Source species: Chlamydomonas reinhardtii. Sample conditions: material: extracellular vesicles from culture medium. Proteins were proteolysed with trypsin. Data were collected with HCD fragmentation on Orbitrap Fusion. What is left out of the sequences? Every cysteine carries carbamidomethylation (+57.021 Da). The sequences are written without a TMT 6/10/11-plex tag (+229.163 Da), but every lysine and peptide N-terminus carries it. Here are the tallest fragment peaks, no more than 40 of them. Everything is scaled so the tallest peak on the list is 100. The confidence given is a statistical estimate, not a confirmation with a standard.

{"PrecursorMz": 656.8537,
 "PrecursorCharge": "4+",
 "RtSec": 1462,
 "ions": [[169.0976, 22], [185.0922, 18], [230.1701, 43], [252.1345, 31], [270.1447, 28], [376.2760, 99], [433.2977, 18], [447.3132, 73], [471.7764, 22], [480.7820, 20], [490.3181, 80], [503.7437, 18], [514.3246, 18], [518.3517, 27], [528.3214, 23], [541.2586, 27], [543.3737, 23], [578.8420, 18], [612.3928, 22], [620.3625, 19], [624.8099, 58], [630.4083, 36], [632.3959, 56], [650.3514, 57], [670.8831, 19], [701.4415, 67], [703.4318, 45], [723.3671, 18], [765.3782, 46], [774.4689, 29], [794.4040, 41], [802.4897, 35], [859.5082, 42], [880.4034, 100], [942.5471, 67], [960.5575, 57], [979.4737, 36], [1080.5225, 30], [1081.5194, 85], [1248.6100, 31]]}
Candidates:
  VTLSATGTITTTPATVDDCNK	0.99
Formula: C105[13C]8H192N26[15N]2O40S; Calculated monoisotopic mass: 2623.3780 Da; Matched intensity: 63%; Backbone bonds with an ion: 14 of 20; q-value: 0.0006; Observed mass: 2623.386 Da
Ion assignments:
376.2760  y1 +K
490.3181  y2 +N
650.3514  y3 +C
765.3782  y4 +D
880.4034  y5 +D
979.4737  y6 +V
1080.5225  y7 +T
1248.6100  y9 +PA
624.8099  y9(2+)
543.3737  b3 +VTL
630.4083  b4 +S
701.4415  b5 +A
802.4897  b6 +T
859.5082  b7 +G
960.5575  b8 +T
612.3928  b4-H2O
942.5471  b8-H2O
169.0976  int PA
252.1345  int TPA-H2O
270.1447  int TPA
230.1701  intact tag